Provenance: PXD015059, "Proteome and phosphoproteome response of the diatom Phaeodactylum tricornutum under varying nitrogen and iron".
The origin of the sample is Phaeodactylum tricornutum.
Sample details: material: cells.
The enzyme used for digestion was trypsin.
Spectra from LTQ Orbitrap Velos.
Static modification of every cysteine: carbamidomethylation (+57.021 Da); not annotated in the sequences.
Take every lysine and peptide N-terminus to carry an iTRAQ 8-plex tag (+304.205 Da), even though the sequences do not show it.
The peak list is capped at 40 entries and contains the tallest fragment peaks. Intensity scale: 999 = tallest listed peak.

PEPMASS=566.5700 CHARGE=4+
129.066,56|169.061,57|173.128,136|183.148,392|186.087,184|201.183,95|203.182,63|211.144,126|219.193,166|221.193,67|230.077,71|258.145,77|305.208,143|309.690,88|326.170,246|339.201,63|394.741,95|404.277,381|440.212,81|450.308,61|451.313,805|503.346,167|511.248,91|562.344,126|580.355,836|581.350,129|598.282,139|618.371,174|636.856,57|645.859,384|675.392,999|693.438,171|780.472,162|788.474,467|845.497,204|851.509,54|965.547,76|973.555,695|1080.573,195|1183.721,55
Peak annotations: 451.313 (y1), 580.355 (y2), 693.438 (y3), 780.472 (y4), 851.509 (y5), 965.547 (y7), 1080.573 (y8), 645.859 (y10^2), 404.277 (b1), 503.346 (b2), 618.371 (b3), 675.392 (b4), 788.474 (b5), 845.497 (b6), 973.555 (b7), 562.344 (y2-H2O), 636.856 (y10-H2O^2), 129.066 (int GA), 183.148 (int PI-CO), 186.087 (int GQ), 211.144 (int PI), 230.077 (int DGG), 326.170 (int PID), 339.201 (int QPI), 440.212 (int PIDGG), 511.248 (int PIDGGA), 305.208 (tag ion)
First choice: VVDGIGQPIDGGASLEK 0.99
Elemental formula: C85[13C]14H167N25[15N]2O32 | Calculated monoisotopic mass: 2262.2681 Da | Order taken from the database: P8-I9